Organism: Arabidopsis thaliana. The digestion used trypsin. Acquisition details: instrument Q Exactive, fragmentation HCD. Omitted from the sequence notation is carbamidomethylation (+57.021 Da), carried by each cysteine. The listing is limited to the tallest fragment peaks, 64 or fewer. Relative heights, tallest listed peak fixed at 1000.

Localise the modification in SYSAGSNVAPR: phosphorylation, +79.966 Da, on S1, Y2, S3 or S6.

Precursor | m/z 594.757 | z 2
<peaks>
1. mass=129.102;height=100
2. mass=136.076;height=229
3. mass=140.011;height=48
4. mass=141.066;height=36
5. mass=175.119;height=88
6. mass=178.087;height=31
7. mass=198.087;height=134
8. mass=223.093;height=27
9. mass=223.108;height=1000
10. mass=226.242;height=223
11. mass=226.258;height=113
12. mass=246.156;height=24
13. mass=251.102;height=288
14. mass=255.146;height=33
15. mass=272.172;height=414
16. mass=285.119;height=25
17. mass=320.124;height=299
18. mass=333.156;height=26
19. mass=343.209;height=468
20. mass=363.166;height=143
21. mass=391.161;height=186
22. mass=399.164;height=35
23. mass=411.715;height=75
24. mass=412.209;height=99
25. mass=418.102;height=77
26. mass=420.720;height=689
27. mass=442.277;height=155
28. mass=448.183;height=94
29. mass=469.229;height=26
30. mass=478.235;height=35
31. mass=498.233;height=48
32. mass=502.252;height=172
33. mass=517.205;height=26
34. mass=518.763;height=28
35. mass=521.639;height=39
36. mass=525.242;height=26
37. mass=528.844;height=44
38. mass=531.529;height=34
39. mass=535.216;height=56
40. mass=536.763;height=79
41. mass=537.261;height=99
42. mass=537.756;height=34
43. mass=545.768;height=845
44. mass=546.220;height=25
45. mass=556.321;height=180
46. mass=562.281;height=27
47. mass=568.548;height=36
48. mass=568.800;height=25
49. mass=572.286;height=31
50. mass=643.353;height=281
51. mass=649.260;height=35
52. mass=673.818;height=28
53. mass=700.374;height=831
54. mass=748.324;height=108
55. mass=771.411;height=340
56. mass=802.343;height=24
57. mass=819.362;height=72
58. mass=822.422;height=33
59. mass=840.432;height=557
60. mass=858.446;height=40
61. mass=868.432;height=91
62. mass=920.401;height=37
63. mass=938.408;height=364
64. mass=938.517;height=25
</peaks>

Ion evidence (b2+ at 251.102 and y9+ at 938.408) fits S3, not Y2. ion(s): b2+ at 251.102 and y9+ at 938.408 | fits: S3 | does not fit: S1. ion(s): y6+ at 643.353, y7+ at 700.374 and y8+ at 771.411 | fits: S3 | does not fit: S6. The site of modification is S3; the peptide is SYS[Phospho]AGSNVAPR.

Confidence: high, 99%
Fragment assignments: 175.12 y1+, 272.17 y2+, 343.21 y3+, 442.28 y4+, 556.32 y5+, 643.35 y6+, 700.37 y7+, 771.41 y8+, 938.41 y9+, 251.10 b2+, 418.10 b3+, 255.15 y2-NH3+, 840.43 y9-H3PO4+, 920.40 y9-H2O+, 420.72 y9-H3PO4++, 502.25 y10-H3PO4++, 320.12 b3-H3PO4+, 391.16 b4-H3PO4+, 448.18 b5-H3PO4+, 535.22 b6-H3PO4+, 649.26 b7-H3PO4+, 748.32 b8-H3PO4+, 819.36 b9-H3PO4+, 223.11 a2+, 545.77 p-H3PO4++, 136.08 imm. Y